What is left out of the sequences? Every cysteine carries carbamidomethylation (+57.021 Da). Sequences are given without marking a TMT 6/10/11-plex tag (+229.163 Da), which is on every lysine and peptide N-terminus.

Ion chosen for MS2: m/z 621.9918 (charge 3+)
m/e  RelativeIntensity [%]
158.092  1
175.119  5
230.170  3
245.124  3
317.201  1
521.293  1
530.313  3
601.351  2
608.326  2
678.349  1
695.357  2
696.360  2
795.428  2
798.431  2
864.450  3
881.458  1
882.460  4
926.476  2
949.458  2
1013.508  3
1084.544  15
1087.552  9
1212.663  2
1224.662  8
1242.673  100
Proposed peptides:
- VSNAQSVTSERETNI (60%)
Neutral mass: 1862.954 Da
Identified fragments:
| m/z | ion |
|---|---|
| 230.170 | cleaved tag |
| 530.313 | b3 |
| 601.351 | b4 |
| 798.431 | b6-H2O |
| 949.458 | y8 |

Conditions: organism=Homo sapiens. Digestion: trypsin. The peptides were measured on Q Exactive HF-X. Charge deconvolution was applied to those fragments whose charge was readable.